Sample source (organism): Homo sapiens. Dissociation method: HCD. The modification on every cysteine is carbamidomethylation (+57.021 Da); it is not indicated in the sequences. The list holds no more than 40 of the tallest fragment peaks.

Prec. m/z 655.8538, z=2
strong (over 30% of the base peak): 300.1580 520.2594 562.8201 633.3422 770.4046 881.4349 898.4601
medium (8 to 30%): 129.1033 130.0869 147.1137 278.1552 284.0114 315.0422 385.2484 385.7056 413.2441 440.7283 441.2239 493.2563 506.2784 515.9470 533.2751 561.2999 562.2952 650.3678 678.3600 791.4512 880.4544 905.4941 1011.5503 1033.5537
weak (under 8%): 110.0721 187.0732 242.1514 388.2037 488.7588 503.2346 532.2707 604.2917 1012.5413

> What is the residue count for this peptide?
Length: 11 residues.

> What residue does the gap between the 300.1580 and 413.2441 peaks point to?
Between the peaks lies a gap of 113.0861, matching leucine or isoleucine (L/I), for which the residue mass is 113.0841.

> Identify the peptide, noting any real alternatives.
  ADLLQHINQMK | very strong, 99%

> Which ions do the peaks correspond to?
mz,ion
770.40,y6
300.16,b3
520.26,y4
633.34,y5
562.82,y9++
898.46,y7
881.43,y7-NH3
278.16,y2
147.11,y1
506.28,y8++
1011.55,y8
129.10,y1-H2O
1033.55,b9
791.45,b7
413.24,b4
678.36,b6
385.71,y6++
441.22,y7-NH3++
905.49,b8
650.37,a6
130.09,y1-NH3
493.26,int QHIN
385.25,a4
187.07,b2
242.15,int LQ
110.07,H immonium
388.20,y3-H2O
503.23,y4-NH3

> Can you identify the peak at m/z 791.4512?
m/z 791.4512 is labelled b7, which refers to the first 7 residues (ADLLQHI), charge 1+.

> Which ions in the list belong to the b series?
b2, b3, b4, b6, b7, b8 and b9.